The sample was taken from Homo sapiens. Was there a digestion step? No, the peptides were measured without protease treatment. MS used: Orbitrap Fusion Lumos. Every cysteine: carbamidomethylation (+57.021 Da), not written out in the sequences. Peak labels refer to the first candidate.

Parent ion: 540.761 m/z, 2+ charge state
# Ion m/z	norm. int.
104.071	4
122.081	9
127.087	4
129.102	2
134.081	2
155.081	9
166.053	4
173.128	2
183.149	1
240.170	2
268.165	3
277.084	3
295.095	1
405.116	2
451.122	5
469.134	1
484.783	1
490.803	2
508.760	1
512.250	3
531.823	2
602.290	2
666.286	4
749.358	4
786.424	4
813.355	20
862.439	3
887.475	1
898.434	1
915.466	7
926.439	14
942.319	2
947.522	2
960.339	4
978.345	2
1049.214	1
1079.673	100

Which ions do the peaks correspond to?
y1 (166.053), y2 (295.095), y5 (666.286), y6 (813.355), y7 (926.439), y8++ (512.250), b2 (155.081), b3 (268.165), b7 (786.424), b8 (915.466), y2-H2O (277.084), y5-CH4SO (602.290), y6-CH4SO (749.358), y7-CH4SO (862.439), b8-NH3 (898.434), a2 (127.087), a3 (240.170), a8 (887.475), parent-CH4SO++ (508.760)

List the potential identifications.
GPIFRTNEM[+15.9949]
Confidence: 0.99
Not ruled out: none found

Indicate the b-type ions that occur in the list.
b2, b3, b7 and b8.